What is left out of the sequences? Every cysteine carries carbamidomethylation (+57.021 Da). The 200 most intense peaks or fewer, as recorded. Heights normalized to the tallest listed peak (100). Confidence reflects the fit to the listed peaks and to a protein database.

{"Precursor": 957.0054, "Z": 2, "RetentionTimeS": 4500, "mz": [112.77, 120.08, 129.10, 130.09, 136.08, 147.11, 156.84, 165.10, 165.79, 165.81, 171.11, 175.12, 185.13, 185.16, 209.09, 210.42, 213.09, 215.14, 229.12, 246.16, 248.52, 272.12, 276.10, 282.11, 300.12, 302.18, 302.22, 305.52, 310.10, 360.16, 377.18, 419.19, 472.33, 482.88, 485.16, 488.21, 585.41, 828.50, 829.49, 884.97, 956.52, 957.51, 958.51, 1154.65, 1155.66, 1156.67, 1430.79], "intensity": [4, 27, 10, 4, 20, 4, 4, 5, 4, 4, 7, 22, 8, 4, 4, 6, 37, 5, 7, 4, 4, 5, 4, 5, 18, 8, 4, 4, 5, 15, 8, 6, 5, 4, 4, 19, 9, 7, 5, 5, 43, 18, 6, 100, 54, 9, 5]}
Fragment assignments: 120.08 (immonium F), 175.12 (y1), 185.13 (b2), 213.09 (int PD), 229.12 (int DI), 246.16 (y2), 282.11 (int SPD-H2O), 300.12 (int SPD), 360.16 (int PDF), 472.33 (y4), 488.21 (int PDFQ), 585.41 (y5), 828.50 (y7), 1154.65 (y10), 1155.66 (y10 isotope)
Rank 1: IASPDFQPTQQDILLAR (strong)
Formula: C85H137N23O27; Calculated mass: 1912.0054 Da; Bonds covered: 7 of 16; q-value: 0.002; Source protein: Uncharacterized protein (PTTT1_LOCUS7780, A0A8J9SX14); Protein positions: 30-46; Precursor neutral mass: 1911.996 Da; Stretches of unproven order: I1-A2, S3-Q7, P8-Q10, Q11-D12

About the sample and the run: The origin of the sample is Phaeodactylum tricornutum. Experimental condition: strain: Pt1 CCMP2561; material: cells; time: 7 days. The protein sample was treated with trypsin for digestion. MS instrument: Q Exactive HF | fragmentation: HCD.